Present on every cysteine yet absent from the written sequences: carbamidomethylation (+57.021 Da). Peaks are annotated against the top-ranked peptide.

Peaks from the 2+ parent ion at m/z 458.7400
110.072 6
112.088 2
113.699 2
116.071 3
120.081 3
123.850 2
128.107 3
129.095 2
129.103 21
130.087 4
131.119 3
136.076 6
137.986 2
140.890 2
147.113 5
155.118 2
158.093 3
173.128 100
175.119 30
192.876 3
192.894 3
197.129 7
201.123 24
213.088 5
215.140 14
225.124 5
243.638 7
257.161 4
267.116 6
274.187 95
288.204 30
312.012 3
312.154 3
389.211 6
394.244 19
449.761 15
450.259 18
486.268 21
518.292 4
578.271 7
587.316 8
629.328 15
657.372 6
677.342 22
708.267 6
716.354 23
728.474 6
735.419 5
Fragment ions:
- 112.088: Imm-R-NH3
- 158.093: y1-NH3
- 173.128: a2
- 175.119: y1
- 201.123: b2
- 213.088: int PN(+0.98)
- 243.638: y4++
- 257.161: y2-NH3
- 274.187: y2
- 312.154: b3-H2O
- 389.211: y3
- 486.268: y4
- 587.316: y5
- 716.354: y6
Leading candidate: SIETPN(+0.98)VR - secure, 99%
Molecular formula: C38H65N11O15; Monoisotopic mass: 915.4662 Da; Observed mass: 915.465 Da

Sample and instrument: Species sampled: Homo sapiens. The digesting enzyme was trypsin. Fragmentation method: HCD.